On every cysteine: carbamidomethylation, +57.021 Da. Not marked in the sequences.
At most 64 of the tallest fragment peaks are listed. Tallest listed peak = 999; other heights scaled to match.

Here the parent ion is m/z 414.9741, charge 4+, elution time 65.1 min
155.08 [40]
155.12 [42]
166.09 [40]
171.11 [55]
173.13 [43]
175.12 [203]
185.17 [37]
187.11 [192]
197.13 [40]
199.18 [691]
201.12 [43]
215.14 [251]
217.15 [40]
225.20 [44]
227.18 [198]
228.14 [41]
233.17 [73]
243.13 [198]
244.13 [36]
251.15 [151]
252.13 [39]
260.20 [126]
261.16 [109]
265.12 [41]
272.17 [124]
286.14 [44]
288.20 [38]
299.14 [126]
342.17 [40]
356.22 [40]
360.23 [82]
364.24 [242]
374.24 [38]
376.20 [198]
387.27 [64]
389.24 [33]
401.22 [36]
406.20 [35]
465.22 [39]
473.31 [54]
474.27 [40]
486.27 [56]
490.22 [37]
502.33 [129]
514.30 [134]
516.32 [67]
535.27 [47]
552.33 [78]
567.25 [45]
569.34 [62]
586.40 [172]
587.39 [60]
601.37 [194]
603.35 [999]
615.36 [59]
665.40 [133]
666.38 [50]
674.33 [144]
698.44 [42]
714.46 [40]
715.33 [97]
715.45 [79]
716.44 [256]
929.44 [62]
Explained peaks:
251.15,b2
364.24,b3
465.22,y8^2+
486.27,y4
615.36,b6
715.33,y6
929.44,y8
Ranked matches:
1. LHLPPGLDVNDHTTK	good, 90%
Modifications: none | Monoisotopic mass: 1655.8631 Da | Cleavages seen: 6 of 14 | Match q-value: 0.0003 | Protein match: Venom dipeptidyl peptidase 4 (100270778, A0A8R2R648) | Protein positions: 1350-1364 | Neutral mass: 1655.867 Da | Order not fixed by the main ion series: L1-H2, P4-G6, D8-V9, N10-D11, H12-K15

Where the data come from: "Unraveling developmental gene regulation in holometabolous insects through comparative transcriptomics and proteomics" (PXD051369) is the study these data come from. The sample analysed here came from Bombyx mori. Recorded for this sample: material: whole animal; time: pupa, day 3 post-pupation; stage: pupa. Proteolysis: trypsin. Tandem mass spectra were obtained on Orbitrap Exploris 480 by means of HCD fragmentation.